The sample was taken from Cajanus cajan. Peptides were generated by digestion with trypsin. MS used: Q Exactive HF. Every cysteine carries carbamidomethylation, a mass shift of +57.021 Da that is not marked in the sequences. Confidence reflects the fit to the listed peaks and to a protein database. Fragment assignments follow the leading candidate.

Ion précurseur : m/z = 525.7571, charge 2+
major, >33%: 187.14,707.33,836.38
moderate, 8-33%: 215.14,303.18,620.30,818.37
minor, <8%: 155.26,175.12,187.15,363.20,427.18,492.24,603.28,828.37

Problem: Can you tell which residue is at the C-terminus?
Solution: The residue is arginine (R).

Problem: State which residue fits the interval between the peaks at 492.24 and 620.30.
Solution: For a gap of 128.06, the match is glutamine (Q), with residue mass 128.06.

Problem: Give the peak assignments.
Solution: 175.12 is y1, 363.20 is y3, 492.24 is y4, 620.30 is y5, 707.33 is y6, 836.38 is y7, 215.14 is b2, 603.28 is y5-NH3, 818.37 is y7-H2O, 187.14 is a2

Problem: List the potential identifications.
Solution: TLESQETSR
Posterior probability: 99%

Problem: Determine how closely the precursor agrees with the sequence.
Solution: Referenced to the computed m/z of 525.7567, the error is +0.7 ppm.

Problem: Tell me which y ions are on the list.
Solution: y1, y3, y4, y5, y6 and y7.

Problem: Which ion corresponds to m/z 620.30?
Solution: The m/z 620.30 peak is y5, meaning the last 5 residues (QETSR), charge 1+.

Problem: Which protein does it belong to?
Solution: Peptidyl-prolyl cis-trans isomerase (KK1_010980, A0A151TXG5), residues 211 to 219.